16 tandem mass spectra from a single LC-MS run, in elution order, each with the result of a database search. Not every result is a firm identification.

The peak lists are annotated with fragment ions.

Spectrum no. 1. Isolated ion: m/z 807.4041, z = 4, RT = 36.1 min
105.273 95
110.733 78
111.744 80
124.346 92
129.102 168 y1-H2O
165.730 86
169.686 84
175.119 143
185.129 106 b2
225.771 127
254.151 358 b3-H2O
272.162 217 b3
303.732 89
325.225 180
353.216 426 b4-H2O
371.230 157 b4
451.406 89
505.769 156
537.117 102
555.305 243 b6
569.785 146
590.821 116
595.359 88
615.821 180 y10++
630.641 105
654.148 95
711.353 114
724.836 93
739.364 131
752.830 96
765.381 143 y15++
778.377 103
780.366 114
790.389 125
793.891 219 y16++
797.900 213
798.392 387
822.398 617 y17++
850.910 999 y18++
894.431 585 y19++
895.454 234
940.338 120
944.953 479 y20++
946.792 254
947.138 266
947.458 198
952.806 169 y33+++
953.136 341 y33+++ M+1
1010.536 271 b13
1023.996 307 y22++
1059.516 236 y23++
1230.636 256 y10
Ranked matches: {"LASVPSGGGGGVAVASATSGGGGGGGAPAAESK[GG]KEEK": 0.35, "LASVPSGGGGGVAVASATSGGGGGGGAPAAESKK[GG]EEK": 0.30, "LASVPSGGGGGVAVASATSGGGGGGGAPAAESKKEEK[GG]": 0.20}

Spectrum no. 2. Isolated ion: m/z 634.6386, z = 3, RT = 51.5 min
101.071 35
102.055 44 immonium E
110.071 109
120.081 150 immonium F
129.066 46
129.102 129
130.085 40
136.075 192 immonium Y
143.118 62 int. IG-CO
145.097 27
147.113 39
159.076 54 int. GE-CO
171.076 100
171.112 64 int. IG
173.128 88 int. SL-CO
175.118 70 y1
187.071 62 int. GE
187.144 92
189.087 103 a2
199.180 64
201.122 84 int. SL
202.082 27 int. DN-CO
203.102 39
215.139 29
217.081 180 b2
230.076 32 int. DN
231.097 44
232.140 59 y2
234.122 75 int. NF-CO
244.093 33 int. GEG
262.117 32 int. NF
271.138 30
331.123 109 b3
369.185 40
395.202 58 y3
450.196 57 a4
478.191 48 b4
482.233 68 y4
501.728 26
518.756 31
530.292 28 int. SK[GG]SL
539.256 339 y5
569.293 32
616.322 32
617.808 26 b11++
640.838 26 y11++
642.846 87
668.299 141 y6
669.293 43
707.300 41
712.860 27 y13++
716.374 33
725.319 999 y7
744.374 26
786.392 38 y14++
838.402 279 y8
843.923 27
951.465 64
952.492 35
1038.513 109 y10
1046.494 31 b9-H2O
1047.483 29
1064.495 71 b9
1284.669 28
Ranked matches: {"TDNFGSK[GG]SLIGEGSYGR": 0.99}
Modifications: a diglycine remnant of ubiquitin on K7; Precursor error: +1.3 ppm

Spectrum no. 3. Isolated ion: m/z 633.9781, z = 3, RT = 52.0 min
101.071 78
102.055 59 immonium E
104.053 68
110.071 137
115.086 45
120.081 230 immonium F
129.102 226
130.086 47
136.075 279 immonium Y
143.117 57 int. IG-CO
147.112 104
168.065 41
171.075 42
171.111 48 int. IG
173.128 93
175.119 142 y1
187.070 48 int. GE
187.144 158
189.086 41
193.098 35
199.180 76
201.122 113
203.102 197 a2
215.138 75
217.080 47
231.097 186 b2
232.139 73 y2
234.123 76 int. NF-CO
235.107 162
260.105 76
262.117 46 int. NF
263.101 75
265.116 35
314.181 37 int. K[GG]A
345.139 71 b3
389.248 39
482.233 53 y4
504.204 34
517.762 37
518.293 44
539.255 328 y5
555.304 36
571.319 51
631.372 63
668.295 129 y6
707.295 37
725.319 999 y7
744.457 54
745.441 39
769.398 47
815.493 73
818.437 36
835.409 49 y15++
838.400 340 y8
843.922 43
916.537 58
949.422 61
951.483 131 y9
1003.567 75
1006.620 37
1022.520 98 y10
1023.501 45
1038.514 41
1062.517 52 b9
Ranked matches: {"TENFGSK[GG]ALIGEGSYGR": 0.99}
Modifications: a diglycine remnant of ubiquitin on K7; Precursor error: +0.1 ppm

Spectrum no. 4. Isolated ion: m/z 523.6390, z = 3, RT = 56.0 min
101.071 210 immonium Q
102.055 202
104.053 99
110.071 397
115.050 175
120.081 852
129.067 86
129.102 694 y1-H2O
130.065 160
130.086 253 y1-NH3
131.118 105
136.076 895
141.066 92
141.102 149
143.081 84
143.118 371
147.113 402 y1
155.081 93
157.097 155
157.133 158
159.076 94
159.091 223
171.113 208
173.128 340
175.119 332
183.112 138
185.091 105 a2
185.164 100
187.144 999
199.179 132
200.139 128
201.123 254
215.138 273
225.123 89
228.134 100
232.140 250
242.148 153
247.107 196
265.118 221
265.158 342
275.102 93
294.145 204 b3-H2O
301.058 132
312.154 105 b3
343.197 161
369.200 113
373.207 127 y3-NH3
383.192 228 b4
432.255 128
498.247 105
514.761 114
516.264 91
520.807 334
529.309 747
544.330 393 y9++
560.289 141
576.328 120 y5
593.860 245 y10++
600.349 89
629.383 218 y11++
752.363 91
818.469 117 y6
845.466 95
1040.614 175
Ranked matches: {"[Gln->pyro-Glu]-QTVAVGVIK[GG]SVDKK": 0.85}
Modifications: cyclisation to pyroglutamate on the N-terminus and a diglycine remnant of ubiquitin on K9; Precursor error: +1.2 ppm
Apparently also in the isolation window: TIQVLAGDGNAPGSIR [z=3] - y1 175.119, b2 215.138, b3 343.197, y4 432.255, y5 529.309, y6 600.349

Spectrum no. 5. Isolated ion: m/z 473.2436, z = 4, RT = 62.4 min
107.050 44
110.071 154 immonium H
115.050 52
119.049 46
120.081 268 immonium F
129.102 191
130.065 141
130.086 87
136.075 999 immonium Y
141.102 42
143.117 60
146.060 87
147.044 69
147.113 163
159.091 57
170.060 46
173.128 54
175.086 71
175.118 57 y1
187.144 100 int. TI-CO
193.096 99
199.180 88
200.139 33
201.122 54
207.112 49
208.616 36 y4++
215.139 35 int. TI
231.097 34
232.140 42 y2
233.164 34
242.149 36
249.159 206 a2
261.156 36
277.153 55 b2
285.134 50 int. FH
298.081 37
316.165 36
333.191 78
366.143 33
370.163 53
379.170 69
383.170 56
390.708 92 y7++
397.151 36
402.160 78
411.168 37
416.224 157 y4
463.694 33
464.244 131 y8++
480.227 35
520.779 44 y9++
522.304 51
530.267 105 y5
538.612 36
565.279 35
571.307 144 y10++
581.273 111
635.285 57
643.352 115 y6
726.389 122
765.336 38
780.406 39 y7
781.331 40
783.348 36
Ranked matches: {"YLDDK[GG]TIFHLNPSGR": 0.99}
Modifications: a diglycine remnant of ubiquitin on K5; Precursor error: +1.1 ppm

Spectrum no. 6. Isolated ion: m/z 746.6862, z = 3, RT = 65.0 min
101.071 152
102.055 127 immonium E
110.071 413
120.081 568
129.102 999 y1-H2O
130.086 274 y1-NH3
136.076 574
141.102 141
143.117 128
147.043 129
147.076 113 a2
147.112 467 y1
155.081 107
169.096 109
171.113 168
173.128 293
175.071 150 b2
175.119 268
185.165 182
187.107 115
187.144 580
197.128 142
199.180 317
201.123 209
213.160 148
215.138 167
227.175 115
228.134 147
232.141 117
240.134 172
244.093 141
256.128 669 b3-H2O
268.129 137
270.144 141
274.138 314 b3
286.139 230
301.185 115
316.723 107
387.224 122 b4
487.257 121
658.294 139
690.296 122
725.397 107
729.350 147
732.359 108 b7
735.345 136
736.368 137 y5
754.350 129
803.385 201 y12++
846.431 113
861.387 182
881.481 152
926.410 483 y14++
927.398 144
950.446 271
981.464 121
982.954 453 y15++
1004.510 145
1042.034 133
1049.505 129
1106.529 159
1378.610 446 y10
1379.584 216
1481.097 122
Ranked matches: {"SSVLMDVKPWDDETDMK[GG]K": 0.90}
Modifications: a diglycine remnant of ubiquitin on K17; Precursor error: +1.0 ppm

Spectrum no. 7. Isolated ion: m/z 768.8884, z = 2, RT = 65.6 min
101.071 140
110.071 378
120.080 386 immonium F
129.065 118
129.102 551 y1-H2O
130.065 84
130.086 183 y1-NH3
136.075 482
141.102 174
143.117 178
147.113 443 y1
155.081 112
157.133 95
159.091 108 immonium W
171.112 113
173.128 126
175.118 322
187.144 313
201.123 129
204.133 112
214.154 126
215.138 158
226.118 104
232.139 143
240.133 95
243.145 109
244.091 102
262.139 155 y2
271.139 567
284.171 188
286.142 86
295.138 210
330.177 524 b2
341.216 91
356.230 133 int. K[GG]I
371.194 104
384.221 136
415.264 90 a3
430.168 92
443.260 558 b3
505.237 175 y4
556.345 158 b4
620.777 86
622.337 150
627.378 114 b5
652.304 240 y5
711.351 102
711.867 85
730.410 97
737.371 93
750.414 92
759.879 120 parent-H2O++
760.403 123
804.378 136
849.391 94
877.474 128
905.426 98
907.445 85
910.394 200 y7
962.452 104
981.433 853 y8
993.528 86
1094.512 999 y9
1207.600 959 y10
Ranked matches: {"SK[GG]ILAEEFGWDK": 0.99}
Modifications: a diglycine remnant of ubiquitin on K2; Precursor error: +0.2 ppm

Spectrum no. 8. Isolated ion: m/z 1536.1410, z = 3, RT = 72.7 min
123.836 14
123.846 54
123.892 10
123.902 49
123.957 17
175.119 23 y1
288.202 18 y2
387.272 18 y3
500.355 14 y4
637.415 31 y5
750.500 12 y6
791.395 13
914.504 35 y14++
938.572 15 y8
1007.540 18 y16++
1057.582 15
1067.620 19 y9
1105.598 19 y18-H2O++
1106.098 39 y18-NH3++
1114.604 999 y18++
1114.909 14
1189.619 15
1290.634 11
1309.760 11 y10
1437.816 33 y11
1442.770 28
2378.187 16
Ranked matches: {"EGIPPDQQWLIFAGKQLEDGRTLADYNIQK[GG]ESTLHLVLR": 0.90}
Modifications: a diglycine remnant of ubiquitin on K30; Precursor error: +0.7 ppm

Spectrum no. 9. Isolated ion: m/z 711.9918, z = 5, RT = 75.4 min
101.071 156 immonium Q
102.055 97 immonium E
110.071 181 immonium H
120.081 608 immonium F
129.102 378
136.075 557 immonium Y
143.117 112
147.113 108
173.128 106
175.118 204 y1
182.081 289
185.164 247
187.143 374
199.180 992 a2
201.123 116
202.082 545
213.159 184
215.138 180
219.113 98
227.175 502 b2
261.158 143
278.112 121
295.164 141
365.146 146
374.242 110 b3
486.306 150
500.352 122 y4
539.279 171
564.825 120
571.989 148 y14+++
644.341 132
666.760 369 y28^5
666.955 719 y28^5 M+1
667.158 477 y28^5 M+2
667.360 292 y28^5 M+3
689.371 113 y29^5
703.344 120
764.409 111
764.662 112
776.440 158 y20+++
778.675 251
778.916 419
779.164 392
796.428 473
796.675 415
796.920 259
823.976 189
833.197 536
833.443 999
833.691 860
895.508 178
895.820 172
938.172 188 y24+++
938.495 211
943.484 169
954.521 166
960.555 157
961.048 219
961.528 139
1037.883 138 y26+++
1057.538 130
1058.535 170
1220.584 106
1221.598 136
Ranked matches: {"LIFAGK[GG]QLEDGRTLADYNIQKESTLHLVLR": 0.45, "LIFAGK[GG]QLEDGRTLADYNIQKESTLHLVIR": 0.45}

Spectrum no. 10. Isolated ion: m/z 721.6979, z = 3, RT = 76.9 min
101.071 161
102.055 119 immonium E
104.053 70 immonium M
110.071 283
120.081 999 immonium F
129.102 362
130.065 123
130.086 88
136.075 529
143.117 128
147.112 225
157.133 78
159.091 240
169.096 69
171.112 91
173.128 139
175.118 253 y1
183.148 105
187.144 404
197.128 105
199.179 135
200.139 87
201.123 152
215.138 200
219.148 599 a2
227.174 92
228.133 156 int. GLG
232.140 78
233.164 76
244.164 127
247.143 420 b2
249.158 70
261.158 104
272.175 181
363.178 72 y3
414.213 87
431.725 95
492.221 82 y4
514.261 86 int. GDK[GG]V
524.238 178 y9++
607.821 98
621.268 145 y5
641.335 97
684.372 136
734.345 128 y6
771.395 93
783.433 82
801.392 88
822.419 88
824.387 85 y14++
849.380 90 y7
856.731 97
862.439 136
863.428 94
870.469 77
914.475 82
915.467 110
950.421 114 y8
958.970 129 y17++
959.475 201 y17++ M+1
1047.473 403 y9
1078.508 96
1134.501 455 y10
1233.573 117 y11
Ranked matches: {"FVVGLGDK[GG]VSPTDIEEGMR": 0.99}
Modifications: a diglycine remnant of ubiquitin on K8; Precursor error: +1.9 ppm

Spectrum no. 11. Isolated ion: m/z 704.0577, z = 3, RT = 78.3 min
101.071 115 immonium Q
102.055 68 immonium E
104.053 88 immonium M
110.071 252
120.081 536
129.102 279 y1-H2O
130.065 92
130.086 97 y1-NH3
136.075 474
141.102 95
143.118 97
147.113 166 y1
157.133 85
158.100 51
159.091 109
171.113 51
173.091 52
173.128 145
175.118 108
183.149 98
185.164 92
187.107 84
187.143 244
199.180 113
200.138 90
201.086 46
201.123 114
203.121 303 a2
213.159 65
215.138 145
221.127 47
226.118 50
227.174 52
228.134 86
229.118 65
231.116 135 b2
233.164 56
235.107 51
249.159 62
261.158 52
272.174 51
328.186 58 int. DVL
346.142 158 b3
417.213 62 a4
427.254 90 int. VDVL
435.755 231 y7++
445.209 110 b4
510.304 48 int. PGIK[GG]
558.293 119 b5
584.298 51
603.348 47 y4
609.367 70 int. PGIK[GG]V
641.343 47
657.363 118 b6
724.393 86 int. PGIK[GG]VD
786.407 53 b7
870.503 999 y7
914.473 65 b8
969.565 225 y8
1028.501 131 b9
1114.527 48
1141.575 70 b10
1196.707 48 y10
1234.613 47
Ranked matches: {"MVDVLVEQNIVPGIK[GG]VDK": 0.99}
Modifications: a diglycine remnant of ubiquitin on K15; Precursor error: +0.4 ppm

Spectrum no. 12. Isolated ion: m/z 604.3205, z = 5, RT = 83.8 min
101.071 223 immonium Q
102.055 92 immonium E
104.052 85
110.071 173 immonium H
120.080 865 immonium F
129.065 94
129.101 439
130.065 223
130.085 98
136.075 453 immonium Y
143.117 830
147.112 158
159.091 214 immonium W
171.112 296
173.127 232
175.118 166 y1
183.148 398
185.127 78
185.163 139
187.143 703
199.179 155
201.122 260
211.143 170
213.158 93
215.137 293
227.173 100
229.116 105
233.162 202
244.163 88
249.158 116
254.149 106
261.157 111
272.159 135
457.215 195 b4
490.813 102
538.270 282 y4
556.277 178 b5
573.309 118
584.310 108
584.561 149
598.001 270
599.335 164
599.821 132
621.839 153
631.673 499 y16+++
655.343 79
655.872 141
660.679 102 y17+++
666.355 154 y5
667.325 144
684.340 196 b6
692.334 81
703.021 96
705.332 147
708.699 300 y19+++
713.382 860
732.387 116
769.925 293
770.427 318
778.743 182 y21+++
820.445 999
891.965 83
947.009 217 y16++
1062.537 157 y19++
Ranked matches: {"WGVNVQPLSGSPANFHVYTALLKPHER": 0.90}
Modifications: none; Precursor error: -0.3 ppm

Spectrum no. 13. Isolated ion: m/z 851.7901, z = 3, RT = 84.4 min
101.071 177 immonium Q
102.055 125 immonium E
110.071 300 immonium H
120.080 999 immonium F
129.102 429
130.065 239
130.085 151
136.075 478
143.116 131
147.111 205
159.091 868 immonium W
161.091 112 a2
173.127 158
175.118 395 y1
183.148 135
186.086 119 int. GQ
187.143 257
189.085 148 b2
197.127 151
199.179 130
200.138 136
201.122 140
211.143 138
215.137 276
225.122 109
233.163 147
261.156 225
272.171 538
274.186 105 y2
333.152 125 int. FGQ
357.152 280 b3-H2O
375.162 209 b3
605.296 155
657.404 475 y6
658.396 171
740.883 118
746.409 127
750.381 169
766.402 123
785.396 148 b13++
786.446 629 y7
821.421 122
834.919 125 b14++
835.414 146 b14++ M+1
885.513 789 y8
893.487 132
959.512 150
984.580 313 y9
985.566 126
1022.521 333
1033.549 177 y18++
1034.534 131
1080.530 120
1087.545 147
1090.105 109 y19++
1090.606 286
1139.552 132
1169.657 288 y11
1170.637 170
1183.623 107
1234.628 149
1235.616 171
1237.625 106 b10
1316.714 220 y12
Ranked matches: {"TSWLDGK[GG]HVVFGQVVEGLNVVR": 0.99}
Modifications: a diglycine remnant of ubiquitin on K7; Precursor error: -0.6 ppm

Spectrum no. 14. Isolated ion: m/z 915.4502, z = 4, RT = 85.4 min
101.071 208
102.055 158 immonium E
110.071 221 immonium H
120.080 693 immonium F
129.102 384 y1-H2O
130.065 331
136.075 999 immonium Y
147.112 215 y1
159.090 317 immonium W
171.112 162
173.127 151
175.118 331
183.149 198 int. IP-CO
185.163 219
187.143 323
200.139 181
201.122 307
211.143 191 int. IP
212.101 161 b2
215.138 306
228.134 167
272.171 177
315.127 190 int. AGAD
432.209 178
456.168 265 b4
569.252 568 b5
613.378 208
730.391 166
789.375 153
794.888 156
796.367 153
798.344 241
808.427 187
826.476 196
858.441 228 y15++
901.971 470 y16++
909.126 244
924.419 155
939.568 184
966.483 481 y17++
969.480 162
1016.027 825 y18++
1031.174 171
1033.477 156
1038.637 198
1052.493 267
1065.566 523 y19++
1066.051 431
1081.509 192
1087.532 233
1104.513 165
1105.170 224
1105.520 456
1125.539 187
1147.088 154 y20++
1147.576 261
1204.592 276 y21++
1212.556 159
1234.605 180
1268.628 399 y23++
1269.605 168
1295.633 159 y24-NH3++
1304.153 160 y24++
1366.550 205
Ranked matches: {"NPEDIPWAEAGADYVVESTGVFTDKDK[GG]AAAHLK": 0.50, "NPEDIPWAEAGADYVVESTGVFTDK[GG]DKAAAHLK": 0.35}

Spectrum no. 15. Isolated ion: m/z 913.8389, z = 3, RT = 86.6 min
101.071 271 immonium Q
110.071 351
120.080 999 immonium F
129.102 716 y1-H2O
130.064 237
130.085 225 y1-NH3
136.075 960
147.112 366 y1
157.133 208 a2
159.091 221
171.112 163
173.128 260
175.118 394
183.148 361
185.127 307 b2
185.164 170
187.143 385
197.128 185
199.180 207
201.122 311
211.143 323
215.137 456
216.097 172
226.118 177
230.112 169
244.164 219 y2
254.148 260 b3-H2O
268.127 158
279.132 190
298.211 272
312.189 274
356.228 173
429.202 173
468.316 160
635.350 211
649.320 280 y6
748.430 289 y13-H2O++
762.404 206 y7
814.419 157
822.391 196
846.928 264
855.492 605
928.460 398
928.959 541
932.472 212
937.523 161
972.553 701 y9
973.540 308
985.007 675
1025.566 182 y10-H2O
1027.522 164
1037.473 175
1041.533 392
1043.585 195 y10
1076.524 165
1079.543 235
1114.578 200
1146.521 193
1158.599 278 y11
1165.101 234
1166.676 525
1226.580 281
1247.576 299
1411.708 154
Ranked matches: {"IASIQNQLASLSIK[GG]DAPIIGSFNPK": 0.90}
Modifications: a diglycine remnant of ubiquitin on K14; Precursor error: -0.7 ppm

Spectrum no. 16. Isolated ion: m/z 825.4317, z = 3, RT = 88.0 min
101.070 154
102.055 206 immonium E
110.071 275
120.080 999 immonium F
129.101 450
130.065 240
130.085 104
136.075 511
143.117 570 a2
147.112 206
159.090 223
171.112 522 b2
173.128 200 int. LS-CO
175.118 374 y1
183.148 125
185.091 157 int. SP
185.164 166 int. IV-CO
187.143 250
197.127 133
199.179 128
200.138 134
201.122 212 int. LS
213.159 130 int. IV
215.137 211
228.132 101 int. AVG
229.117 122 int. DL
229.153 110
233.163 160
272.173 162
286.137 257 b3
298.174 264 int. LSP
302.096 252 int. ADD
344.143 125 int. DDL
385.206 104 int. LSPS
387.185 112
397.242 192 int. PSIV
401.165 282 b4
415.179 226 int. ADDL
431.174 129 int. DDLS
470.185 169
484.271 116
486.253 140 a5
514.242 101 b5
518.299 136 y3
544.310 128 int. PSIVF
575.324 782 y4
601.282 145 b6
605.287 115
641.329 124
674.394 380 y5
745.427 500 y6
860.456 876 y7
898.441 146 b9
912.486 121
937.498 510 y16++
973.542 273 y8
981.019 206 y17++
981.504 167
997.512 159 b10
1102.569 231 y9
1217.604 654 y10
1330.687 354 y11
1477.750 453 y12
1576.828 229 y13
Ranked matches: {"VADDLSPSIVFIDEIDAVGTK[GG]R": 0.99}
Modifications: a diglycine remnant of ubiquitin on K21; Precursor error: +1.3 ppm

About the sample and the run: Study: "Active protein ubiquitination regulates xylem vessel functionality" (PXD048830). The sample analysed here came from Arabidopsis thaliana. The protease used was trypsin. How were the spectra acquired? On Q Exactive Plus, using HCD.